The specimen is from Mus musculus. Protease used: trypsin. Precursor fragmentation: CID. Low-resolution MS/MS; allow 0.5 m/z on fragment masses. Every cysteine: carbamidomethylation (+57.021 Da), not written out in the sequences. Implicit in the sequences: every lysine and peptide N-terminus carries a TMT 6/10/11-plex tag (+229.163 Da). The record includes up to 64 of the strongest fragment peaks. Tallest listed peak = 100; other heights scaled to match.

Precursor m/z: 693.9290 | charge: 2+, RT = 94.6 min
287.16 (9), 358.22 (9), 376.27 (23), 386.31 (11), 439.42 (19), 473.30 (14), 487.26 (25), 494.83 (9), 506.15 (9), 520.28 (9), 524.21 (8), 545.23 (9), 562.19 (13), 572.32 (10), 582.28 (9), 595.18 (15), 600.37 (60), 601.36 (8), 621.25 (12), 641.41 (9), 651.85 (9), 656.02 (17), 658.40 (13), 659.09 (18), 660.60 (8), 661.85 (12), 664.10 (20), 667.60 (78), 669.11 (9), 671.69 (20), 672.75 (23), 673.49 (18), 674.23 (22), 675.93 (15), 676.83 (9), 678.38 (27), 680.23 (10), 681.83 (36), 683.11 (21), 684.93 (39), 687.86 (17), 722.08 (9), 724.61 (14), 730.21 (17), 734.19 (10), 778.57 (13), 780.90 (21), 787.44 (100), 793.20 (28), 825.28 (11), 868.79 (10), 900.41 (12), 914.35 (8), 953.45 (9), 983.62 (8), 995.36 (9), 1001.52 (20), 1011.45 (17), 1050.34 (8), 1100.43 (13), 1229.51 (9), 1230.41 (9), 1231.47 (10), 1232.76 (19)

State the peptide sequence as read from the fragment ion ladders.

From precursor m/z 693.9290 and charge 2+, the neutral mass comes to 1385.843 Da.

The y ions, taken from the C-terminus, build up from water plus a proton (19.018):
y1 376.27: +357.25 = K(+229.16)
y2 562.19: +185.92 = W
y? 787.44: +225.25 = a gap (could be P + Q, in either order)
y? 900.41: +112.97 = L/I
y? 1001.52: +101.11 = T
Last y -> MH+ (whole peptide): 385.33 = a gap (could be R, or G + V, after taking off the terminal +229.16, in either order)

With a proton (1.007) as the starting point, the b ladder from the N-terminus reads:
b1 287.16: +286.15 = G with the terminal +229.16
b2 386.31: +99.15 = V
b3 487.26: +100.95 = T
b4 600.37: +113.11 = L/I
b? 1011.45: +411.08 = a gap that this step does not resolve
Interval from the last b ion to the full peptide (MH+ less H2O): 357.39 = K(+229.16)

From these steps alone: GVTL[225.25]WK. L stands for leucine or isoleucine, which have the same mass.

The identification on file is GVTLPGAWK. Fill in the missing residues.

- PGA: calculated 225.111, observed 225.25
Peptide mass: 1385.844 Da (calculated).

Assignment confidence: very strong
Ions assigned:
287.16 → b1
358.22 → a2 or y1-H2O
376.27 → y1
386.31 → b2
487.26 → b3
562.19 → y2
582.28 → b4-H2O
600.37 → b4
601.36 → b4 isotope
684.93 → parent-H2O 2+
787.44 → y5
900.41 → y6
1001.52 → y7
1011.45 → b8